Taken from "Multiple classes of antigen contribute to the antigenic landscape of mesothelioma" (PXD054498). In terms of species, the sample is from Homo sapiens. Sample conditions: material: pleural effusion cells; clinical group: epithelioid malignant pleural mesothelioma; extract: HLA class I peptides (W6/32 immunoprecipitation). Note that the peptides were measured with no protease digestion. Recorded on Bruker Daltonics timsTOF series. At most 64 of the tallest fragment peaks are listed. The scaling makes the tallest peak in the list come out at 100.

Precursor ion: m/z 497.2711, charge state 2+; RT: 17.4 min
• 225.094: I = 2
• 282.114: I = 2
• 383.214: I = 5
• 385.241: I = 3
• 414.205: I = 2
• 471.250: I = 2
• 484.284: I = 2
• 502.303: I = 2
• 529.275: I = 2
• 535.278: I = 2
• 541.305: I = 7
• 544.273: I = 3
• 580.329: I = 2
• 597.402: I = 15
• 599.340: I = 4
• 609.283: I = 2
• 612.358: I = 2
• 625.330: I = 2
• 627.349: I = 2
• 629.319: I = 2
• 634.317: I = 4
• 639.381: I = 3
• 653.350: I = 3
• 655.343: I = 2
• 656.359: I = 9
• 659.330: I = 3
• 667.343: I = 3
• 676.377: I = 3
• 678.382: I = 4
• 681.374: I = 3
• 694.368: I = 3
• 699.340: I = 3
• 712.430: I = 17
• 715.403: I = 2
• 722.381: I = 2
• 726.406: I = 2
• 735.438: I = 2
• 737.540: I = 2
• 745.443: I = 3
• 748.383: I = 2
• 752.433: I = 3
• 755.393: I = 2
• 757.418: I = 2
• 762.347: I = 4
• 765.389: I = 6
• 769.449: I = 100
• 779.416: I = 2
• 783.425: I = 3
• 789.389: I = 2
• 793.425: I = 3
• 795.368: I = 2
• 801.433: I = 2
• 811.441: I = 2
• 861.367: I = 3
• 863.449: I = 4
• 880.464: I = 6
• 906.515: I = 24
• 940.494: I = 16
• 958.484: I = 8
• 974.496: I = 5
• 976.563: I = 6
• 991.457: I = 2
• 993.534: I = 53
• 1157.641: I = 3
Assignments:
ion	m/z
y3	385.241
y5	597.402
y6	712.430
y7	769.449
y8	906.515
b2	225.094
b3	282.114
b6	609.283
b7	765.389
b7(2+)	383.214
y7-NH3	752.433
b7-NH3	748.383
prec	993.534
int DVIR	484.284
Interpretation: SHGDVIRPL, almost certain
Modifications: none
Formula: C43H72N14O13
Calculated mass: 992.5403 Da
Mass error: -12.8 ppm
Matched intensity: 59%
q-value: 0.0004
Residues the ladder does not order: V5-I6, P8-L9